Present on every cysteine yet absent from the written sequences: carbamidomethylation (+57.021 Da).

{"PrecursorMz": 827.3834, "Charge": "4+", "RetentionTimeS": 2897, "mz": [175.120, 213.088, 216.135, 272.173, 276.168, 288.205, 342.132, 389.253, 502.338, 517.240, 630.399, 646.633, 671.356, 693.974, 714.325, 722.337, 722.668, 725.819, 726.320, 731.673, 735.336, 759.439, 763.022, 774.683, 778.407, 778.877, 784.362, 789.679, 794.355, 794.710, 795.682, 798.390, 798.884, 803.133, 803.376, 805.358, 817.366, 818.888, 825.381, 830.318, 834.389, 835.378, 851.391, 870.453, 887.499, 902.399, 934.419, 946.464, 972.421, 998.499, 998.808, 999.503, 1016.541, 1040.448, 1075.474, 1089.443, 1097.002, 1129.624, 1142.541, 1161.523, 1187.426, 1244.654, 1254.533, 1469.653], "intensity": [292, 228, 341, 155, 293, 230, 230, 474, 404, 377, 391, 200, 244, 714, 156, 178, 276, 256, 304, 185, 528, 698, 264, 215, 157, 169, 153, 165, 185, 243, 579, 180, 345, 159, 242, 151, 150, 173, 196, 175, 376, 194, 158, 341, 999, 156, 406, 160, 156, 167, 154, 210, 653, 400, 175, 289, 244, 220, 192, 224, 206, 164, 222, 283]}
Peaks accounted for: 175.120 (y1 +R), 288.205 (y2 +I), 389.253 (y3 +T), 502.338 (y4 +L), 630.399 (y5 +Q), 759.439 (y6 +E), 887.499 (y7 +Q), 1016.541 (y8 +E), 1129.624 (y9 +L), 1244.654 (y10 +D), 671.356 (y11 2+ +P), 216.135 (b2 +SK), 1469.653 (b14), 735.336 (b14 2+), 834.389 (b16 2+ +PT), 1089.443 (b20 2+), 726.320 (b14-H2O 2+), 825.381 (b16-H2O 2+), 934.419 (b18-H3PO4 2+), 1040.448 (b20-H3PO4 2+), 1097.002 (b21-H3PO4 2+), 1161.523 (b22-H3PO4 2+), 213.088 (internal PD)
Peptide: SKYSEDSRETTGGAPTMS(+79.97)PDLEQEQLTIR
Probability correct: 85%
Could also be: SKYSEDSRETTGGAPT(+79.97)MSPDLEQEQLTIR 10%
Mods: phosphorylation on S18
Chemical formula: C133H217N38O56PS
Calculated monoisotopic mass: 3305.4759 Da
Intensity explained: 48%
Backbone bonds with an ion: 14 of 28
From protein: Reticulon-3 (Rtn3, Q9ES97)
Protein positions: 656-684
Measured neutral mass: 3305.504 Da
Order not shown by the fragments: S1-K2, Y3-A14, P15-T16, M17-S18

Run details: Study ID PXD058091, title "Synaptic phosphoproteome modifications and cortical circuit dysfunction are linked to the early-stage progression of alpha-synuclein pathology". The biological material was derived from Mus musculus. Peptides were produced with trypsin as the protease. Instrument and fragmentation method: Orbitrap Fusion Lumos, HCD.